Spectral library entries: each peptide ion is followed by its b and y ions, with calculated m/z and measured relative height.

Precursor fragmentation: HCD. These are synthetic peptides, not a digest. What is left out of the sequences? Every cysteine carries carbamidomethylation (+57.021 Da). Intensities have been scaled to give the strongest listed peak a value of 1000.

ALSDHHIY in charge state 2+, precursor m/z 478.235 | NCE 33
Peak: 182.081, Intensity: 260 = y1
Peak: 185.128, Intensity: 450 = b2
Peak: 272.160, Intensity: 30 = b3
Peak: 285.145, Intensity: 40 = y4 2+
Peak: 295.165, Intensity: 110 = y2
Peak: 331.156, Intensity: 70 = b6 2+
Peak: 386.175, Intensity: 310 = y6 2+
Peak: 387.698, Intensity: 50 = b7 2+
Peak: 432.224, Intensity: 500 = y3
Peak: 442.717, Intensity: 220 = y7 2+
Peak: 524.246, Intensity: 180 = b5
Peak: 569.283, Intensity: 450 = y4
Peak: 661.305, Intensity: 610 = b6
Peak: 684.310, Intensity: 140 = y5
Peak: 771.342, Intensity: 1000 = y6
Peak: 774.389, Intensity: 80 = b7
Peak: 884.426, Intensity: 60 = y7

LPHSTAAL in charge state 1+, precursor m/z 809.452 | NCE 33
Peak: 348.203, Intensity: 820 = b3
Peak: 435.235, Intensity: 300 = b4
Peak: 536.283, Intensity: 270 = b5
Peak: 599.315, Intensity: 1000 = y6
Peak: 607.320, Intensity: 300 = b6
Peak: 678.357, Intensity: 430 = b7
Peak: 696.367, Intensity: 580 = y7

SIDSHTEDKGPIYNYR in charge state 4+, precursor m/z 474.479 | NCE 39
Peak: 175.119, Intensity: 480 = y1
Peak: 201.123, Intensity: 160 = b2
Peak: 338.182, Intensity: 120 = y2
Peak: 413.216, Intensity: 130 = y6 2+
Peak: 452.225, Intensity: 270 = y3
Peak: 498.244, Intensity: 60 = y12 3+
Peak: 505.775, Intensity: 40 = y8 2+
Peak: 527.255, Intensity: 30 = y13 3+
Peak: 563.288, Intensity: 60 = y9 2+
Peak: 565.597, Intensity: 30 = y14 3+
Peak: 615.289, Intensity: 1000 = y4
Peak: 627.809, Intensity: 30 = y10 2+
Peak: 678.333, Intensity: 80 = y11 2+
Peak: 728.373, Intensity: 410 = y5
Peak: 825.425, Intensity: 340 = y6
Peak: 882.447, Intensity: 460 = y7
Peak: 1010.542, Intensity: 50 = y8
Peak: 1125.569, Intensity: 50 = y9

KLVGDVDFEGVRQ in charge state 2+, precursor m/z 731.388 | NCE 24
Peak: 147.076, Intensity: 1000 = y1
Peak: 242.186, Intensity: 180 = b2
Peak: 341.255, Intensity: 160 = b3
Peak: 398.276, Intensity: 70 = b4
Peak: 459.267, Intensity: 140 = y4
Peak: 513.303, Intensity: 170 = b5
Peak: 610.799, Intensity: 80 = y11 2+
Peak: 612.372, Intensity: 110 = b6
Peak: 658.354, Intensity: 430 = b12 2+
Peak: 667.341, Intensity: 200 = y12 2+
Peak: 727.398, Intensity: 160 = b7
Peak: 735.378, Intensity: 220 = y6
Peak: 850.405, Intensity: 190 = y7
Peak: 949.474, Intensity: 230 = y8
Peak: 1121.522, Intensity: 380 = y10
Peak: 1220.591, Intensity: 440 = y11
Peak: 1333.675, Intensity: 140 = y12

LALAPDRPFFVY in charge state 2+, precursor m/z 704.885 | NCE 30
Peak: 182.081, Intensity: 130 = y1
Peak: 185.128, Intensity: 510 = b2
Peak: 281.150, Intensity: 100 = y2
Peak: 298.213, Intensity: 490 = b3
Peak: 369.250, Intensity: 90 = b4
Peak: 491.279, Intensity: 30 = b9 2+
Peak: 520.764, Intensity: 60 = y8 2+
Peak: 828.440, Intensity: 60 = y6
Peak: 981.552, Intensity: 60 = b9
Peak: 1040.520, Intensity: 1000 = y8
Peak: 1111.557, Intensity: 240 = y9
Peak: 1128.620, Intensity: 180 = b10
Peak: 1224.641, Intensity: 130 = y10
Peak: 1227.688, Intensity: 50 = b11
Peak: 1295.678, Intensity: 30 = y11

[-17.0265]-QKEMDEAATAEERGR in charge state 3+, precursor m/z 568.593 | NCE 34
Peak: 175.119, Intensity: 40 = y1
Peak: 185.092, Intensity: 30 = b3 2+
Peak: 194.624, Intensity: 30 = y3 2+
Peak: 232.140, Intensity: 40 = y2
Peak: 240.134, Intensity: 460 = b2
Peak: 259.146, Intensity: 110 = y4 2+
Peak: 323.667, Intensity: 10 = y5 2+
Peak: 359.186, Intensity: 30 = y6 2+
Peak: 369.177, Intensity: 340 = b3
Peak: 388.242, Intensity: 60 = y3
Peak: 409.709, Intensity: 90 = y7 2+
Peak: 445.228, Intensity: 170 = y8 2+
Peak: 480.746, Intensity: 470 = y9 2+
Peak: 500.217, Intensity: 70 = b4
Peak: 517.284, Intensity: 50 = y4
Peak: 545.268, Intensity: 770 = y10 2+
Peak: 602.781, Intensity: 950 = y11 2+
Peak: 615.244, Intensity: 70 = b5
Peak: 668.302, Intensity: 1000 = y12 2+
Peak: 717.364, Intensity: 20 = y6
Peak: 732.823, Intensity: 810 = y13 2+
Peak: 815.324, Intensity: 10 = b7
Peak: 818.411, Intensity: 30 = y7
Peak: 889.449, Intensity: 20 = y8
Peak: 960.486, Intensity: 10 = y9

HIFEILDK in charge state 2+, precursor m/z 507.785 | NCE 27
Peak: 147.113, Intensity: 330 = y1
Peak: 251.150, Intensity: 1000 = b2
Peak: 262.140, Intensity: 430 = y2
Peak: 375.224, Intensity: 170 = y3
Peak: 398.219, Intensity: 50 = b3
Peak: 488.308, Intensity: 130 = y4
Peak: 527.261, Intensity: 190 = b4
Peak: 617.350, Intensity: 60 = y5
Peak: 640.345, Intensity: 240 = b5
Peak: 753.429, Intensity: 100 = b6
Peak: 764.419, Intensity: 810 = y6
Peak: 868.456, Intensity: 130 = b7
Peak: 877.503, Intensity: 290 = y7

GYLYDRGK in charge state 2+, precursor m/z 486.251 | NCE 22
Peak: 147.113, Intensity: 10 = y1
Peak: 204.134, Intensity: 30 = y2
Peak: 221.092, Intensity: 430 = b2
Peak: 319.666, Intensity: 10 = y5 2+
Peak: 334.176, Intensity: 290 = b3
Peak: 360.235, Intensity: 200 = y3
Peak: 376.208, Intensity: 750 = y6 2+
Peak: 457.740, Intensity: 90 = y7 2+
Peak: 475.262, Intensity: 220 = y4
Peak: 497.239, Intensity: 30 = b4
Peak: 612.266, Intensity: 60 = b5
Peak: 638.326, Intensity: 1000 = y5
Peak: 751.410, Intensity: 730 = y6
Peak: 825.389, Intensity: 30 = b7

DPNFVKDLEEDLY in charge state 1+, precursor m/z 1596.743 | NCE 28
Peak: 213.087, Intensity: 20 = b2
Peak: 327.130, Intensity: 190 = b3
Peak: 474.198, Intensity: 780 = b4
Peak: 573.267, Intensity: 1000 = b5
Peak: 701.362, Intensity: 400 = b6
Peak: 781.361, Intensity: 50 = y6
Peak: 816.389, Intensity: 520 = b7
Peak: 929.473, Intensity: 500 = b8
Peak: 1024.483, Intensity: 590 = y8
Peak: 1058.515, Intensity: 430 = b9
Peak: 1123.552, Intensity: 130 = y9
Peak: 1187.558, Intensity: 480 = b10
Peak: 1270.620, Intensity: 70 = y10
Peak: 1302.585, Intensity: 400 = b11
Peak: 1384.663, Intensity: 120 = y11
Peak: 1415.669, Intensity: 270 = b12
Peak: 1481.716, Intensity: 450 = y12

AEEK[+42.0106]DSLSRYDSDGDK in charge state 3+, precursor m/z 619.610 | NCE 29
Peak: 147.113, Intensity: 70 = y1
Peak: 201.087, Intensity: 290 = b2
Peak: 262.140, Intensity: 20 = y2
Peak: 319.161, Intensity: 150 = y3
Peak: 330.130, Intensity: 20 = b3
Peak: 434.188, Intensity: 20 = y4
Peak: 478.209, Intensity: 20 = y8 2+
Peak: 500.235, Intensity: 20 = b4
Peak: 521.220, Intensity: 90 = y5
Peak: 521.725, Intensity: 120 = y9 2+
Peak: 578.267, Intensity: 70 = y10 2+
Peak: 621.784, Intensity: 310 = y11 2+
Peak: 636.247, Intensity: 20 = y6
Peak: 679.297, Intensity: 630 = y12 2+
Peak: 764.350, Intensity: 440 = y13 2+
Peak: 799.310, Intensity: 20 = y7
Peak: 828.871, Intensity: 1000 = y14 2+
Peak: 893.392, Intensity: 100 = y15 2+
Peak: 1042.444, Intensity: 20 = y9
Peak: 1242.560, Intensity: 20 = y11
Peak: 1357.587, Intensity: 10 = y12